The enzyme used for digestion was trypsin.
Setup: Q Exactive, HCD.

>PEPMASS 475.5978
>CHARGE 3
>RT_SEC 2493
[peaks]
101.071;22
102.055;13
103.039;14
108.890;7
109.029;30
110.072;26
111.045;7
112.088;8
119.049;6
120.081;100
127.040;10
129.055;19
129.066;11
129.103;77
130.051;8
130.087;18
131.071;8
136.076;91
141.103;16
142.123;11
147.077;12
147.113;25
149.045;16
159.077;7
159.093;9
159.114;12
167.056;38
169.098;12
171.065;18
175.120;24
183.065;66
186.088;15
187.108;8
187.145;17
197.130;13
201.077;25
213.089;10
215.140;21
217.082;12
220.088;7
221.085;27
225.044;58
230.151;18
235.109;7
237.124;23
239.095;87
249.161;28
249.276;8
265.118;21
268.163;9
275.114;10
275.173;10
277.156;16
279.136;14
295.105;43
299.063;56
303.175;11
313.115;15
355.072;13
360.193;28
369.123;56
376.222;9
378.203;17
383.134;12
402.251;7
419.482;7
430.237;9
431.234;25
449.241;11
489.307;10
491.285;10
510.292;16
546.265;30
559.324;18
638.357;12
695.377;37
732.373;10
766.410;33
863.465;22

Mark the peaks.
y(1)	147.113
y(4)	510.292
y(5)	638.357
y(6)	695.377
y(7)	766.410
y(8)	863.465
b(2)	215.140
b(3)	378.203
b(4)	491.285
y(1)-H2O	129.103
y(1)-NH3	130.087
b(2)-H2O	197.130
b(3)-H2O	360.193
a(2)	187.145
int TYIA	449.241
immonium Q	101.071
immonium Y	136.076

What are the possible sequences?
{"ITYIAPAGQYSLK": 0.99}

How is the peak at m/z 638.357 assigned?
m/z 638.357 is assigned as y(5), that is, the last 5 residues (QYSLK), charge 1+.